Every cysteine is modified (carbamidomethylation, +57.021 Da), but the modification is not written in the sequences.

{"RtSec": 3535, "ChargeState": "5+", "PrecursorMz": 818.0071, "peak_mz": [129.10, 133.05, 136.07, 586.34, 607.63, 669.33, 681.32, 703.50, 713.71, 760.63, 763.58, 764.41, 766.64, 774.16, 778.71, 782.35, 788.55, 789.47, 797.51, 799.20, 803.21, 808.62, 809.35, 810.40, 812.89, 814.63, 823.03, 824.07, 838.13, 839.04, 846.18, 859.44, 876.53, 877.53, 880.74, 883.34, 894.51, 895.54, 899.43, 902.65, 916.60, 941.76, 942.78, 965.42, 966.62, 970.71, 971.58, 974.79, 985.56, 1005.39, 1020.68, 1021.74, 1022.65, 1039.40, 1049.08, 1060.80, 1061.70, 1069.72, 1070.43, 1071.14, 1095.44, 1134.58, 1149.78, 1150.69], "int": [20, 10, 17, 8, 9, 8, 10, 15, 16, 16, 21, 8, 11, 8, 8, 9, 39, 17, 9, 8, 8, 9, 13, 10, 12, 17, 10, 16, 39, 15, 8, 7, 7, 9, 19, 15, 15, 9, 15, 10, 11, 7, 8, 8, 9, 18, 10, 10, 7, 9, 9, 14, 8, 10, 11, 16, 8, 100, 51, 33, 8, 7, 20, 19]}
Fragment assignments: 1039.40 y8; 797.51 y13²⁺; 970.71 y16²⁺; 1069.72 y18²⁺; 713.71 y18³⁺; 1149.78 y19²⁺; 703.50 b14²⁺; 838.13 b17²⁺; 974.79 b19²⁺; 1134.58 y9-H2O; 965.42 b19-H2O²⁺; 788.55 b16²⁺ or b23³⁺; 894.51 b18²⁺ or y23³⁺
Top candidate: KAPDAGGCLHADPDLGVLCPTGCQ(deam)LQEALLQQERPIR at M+1 [possible] / KAPDAGGCLHADPDLGVLCPTGCQLQ(deam)EALLQQERPIR at M+1 [unlikely]
Measured neutral mass: 4084.999 Da (M+1 peak)

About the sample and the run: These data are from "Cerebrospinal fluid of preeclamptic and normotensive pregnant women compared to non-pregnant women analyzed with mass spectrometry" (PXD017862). The sample was prepared from Homo sapiens. Proteolysis: trypsin. MS2 spectra: HCD, acquired on Orbitrap Fusion Lumos. Fragment m/z values are accurate only to about 0.5.